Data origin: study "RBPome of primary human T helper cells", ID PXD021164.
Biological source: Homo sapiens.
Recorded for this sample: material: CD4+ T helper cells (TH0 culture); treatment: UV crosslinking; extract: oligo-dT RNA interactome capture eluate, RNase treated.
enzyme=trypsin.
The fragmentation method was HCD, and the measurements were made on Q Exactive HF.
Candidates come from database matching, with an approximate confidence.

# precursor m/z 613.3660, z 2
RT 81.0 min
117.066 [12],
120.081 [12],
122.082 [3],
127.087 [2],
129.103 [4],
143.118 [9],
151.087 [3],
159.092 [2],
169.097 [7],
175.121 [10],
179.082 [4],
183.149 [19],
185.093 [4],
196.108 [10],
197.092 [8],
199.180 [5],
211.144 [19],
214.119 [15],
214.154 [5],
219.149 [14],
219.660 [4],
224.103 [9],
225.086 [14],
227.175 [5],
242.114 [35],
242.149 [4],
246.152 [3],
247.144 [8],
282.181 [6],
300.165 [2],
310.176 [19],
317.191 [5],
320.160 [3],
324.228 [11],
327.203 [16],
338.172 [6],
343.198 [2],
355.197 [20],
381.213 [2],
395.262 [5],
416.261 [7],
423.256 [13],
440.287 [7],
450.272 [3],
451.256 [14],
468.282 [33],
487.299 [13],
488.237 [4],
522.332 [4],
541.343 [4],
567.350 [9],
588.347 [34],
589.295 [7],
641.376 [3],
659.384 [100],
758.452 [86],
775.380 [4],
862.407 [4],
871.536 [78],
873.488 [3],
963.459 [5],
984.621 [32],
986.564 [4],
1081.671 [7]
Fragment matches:
y1 +R: 175.121
y3 +AA: 317.191
y4 +V: 416.261
y5 +A: 487.299
y6 +T: 588.347
y7 +A: 659.384
y8 +V: 758.452
y9 +L: 871.536
y10 +I: 984.621
y11 +P: 1081.671
y11^2: 541.343
b2 +(cam)-SP: 242.114
b3 +I: 355.197
b4 +L: 468.282
b5 +V: 567.350
y3-17: 300.165
y7-18: 641.376
b2-18: 224.103
b4-18: 450.272
a1: 117.066
a2: 214.119
a3: 327.203
a4: 440.287
internal-PI-28: 183.149
internal-IL-28: 199.180
internal-PI: 211.144
internal-IL: 227.175
internal-AVA: 242.149
internal-PIL: 324.228
internal-VATA: 343.198
Suggested sequence: (cam)-SPILVATAVAAR (prob. 0.70) or anything else (prob. 0.30)
Observed mass: 1224.717 Da